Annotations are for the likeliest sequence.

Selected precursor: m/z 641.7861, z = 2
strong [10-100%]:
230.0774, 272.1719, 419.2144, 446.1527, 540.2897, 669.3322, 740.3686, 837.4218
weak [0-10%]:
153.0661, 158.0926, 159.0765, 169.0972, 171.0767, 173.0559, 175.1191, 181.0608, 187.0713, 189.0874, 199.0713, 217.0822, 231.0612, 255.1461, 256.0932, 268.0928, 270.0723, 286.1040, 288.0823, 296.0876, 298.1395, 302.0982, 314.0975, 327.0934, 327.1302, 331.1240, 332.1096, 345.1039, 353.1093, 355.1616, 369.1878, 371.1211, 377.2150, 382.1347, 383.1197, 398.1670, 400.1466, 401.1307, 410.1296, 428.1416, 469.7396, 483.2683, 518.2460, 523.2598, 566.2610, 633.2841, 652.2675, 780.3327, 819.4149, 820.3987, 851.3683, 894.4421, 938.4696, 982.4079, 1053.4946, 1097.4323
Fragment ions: 158.09 is y1-NH3; 169.10 is internal PA; 173.06 is internal GD; 175.12 is y1; 189.09 is internal DT-CO; 199.07 is internal DT-H2O; 217.08 is internal DT; 230.08 is b3; 231.06 is internal DD; 255.15 is y2-NH3; 272.17 is y2; 288.08 is internal GDD; 298.14 is internal PAE; 314.10 is internal DDT-H2O; 327.09 is b4-H2O; 332.11 is internal DDT; 345.10 is b4; 355.16 is internal PAEG; 369.19 is y3-NH3; 398.17 is internal EGPN; 419.21 is y8^2; 428.14 is b5-H2O; 446.15 is b5; 469.74 is y9^2; 483.27 is y4; 518.25 is y10-H2O^2; 523.26 is y5-NH3; 540.29 is y5; 566.26 is internal PAEGPN; 669.33 is y6; 740.37 is y7; 819.41 is y8-H2O; 820.40 is y8-NH3; 837.42 is y8; 938.47 is y9; 1053.49 is y10
Matches:
#1 GGDDTPAEGPNPR: 99%
PTMs: none; Formula: C51H79N17O22; Calculated monoisotopic mass: 1281.5586 Da; Intensity explained: 80%; Taxon: Ruegeria pomeroyi; Precursor neutral mass: 1281.558 Da; Stretches of unproven order: G1-D3, P10-N11
Likely also present: DADMAQC[Carbamidomethyl]DTTR (2+), giving 187.07 is b2; 302.10 is b3; 377.22 is y3; 780.33 is y6; 851.37 is y7; 982.41 is y8; 1097.43 is y9

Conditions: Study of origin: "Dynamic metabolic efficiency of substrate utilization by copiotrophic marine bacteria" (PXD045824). Organisms in this study: Alteromonas macleodii and Ruegeria pomeroyi DSS-3. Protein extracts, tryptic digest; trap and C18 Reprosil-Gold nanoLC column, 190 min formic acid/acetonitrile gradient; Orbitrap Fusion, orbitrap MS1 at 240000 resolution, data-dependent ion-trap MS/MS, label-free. The sample: strain: DSS-3; material: cells; medium: acetate. The protease here was trypsin. Source instrument: Orbitrap Fusion.